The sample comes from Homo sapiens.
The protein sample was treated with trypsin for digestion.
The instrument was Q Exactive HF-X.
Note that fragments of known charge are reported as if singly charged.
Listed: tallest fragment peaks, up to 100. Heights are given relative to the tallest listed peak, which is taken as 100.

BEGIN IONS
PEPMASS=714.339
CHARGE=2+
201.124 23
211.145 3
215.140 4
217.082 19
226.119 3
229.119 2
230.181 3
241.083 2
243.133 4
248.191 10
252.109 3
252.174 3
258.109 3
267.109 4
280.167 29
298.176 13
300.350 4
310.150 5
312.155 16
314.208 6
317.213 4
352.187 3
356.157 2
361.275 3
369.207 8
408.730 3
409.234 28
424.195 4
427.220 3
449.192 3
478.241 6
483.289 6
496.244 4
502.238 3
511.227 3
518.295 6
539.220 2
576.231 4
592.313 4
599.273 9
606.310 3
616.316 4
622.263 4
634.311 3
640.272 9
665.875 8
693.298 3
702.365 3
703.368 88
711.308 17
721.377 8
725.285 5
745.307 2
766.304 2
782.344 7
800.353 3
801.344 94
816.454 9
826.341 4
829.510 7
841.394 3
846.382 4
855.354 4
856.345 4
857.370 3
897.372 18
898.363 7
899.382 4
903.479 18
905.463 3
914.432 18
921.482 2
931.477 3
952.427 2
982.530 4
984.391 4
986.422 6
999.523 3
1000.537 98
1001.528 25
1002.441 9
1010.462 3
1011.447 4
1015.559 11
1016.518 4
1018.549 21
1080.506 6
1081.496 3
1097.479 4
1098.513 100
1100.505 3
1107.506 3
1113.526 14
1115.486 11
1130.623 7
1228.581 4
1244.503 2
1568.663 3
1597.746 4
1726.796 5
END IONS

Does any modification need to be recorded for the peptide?
Yes, the peptide is modified: phosphorylation on S9 and a heavy SILAC label on R12.

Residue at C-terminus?
R (arginine).

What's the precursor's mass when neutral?
It comes to 1426.663 Da, via (m/z − 1.00728) × 2.

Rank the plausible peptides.
ESIPSLPQS(+79.97)PMR(+6.02) (confidence 0.99)

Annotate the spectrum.
1098.513 -> y9, 1000.537 -> y9-H3PO4, 801.344 -> y6, 703.368 -> y6-H3PO4, 280.167 -> SIP-H2O internal, 409.234 -> y3, 1001.528 -> y9-H3PO4 iso1, 201.124 -> SI internal, 217.082 -> b2, 914.432 -> y7, 903.479 -> y8-H3PO4, 312.155 -> b3-H2O, 298.176 -> SIP internal, 816.454 -> y7-H3PO4, 1080.506 -> y9-H2O, 496.244 -> b5-H2O, 576.231 -> y4, 606.310 -> y10^2+, 352.187 -> y6-H3PO4^2+, 1081.496 -> y9-NH3, 211.145 -> IP internal, 408.730 -> y7-H3PO4^2+, 226.119 -> PQ internal, 427.220 -> b4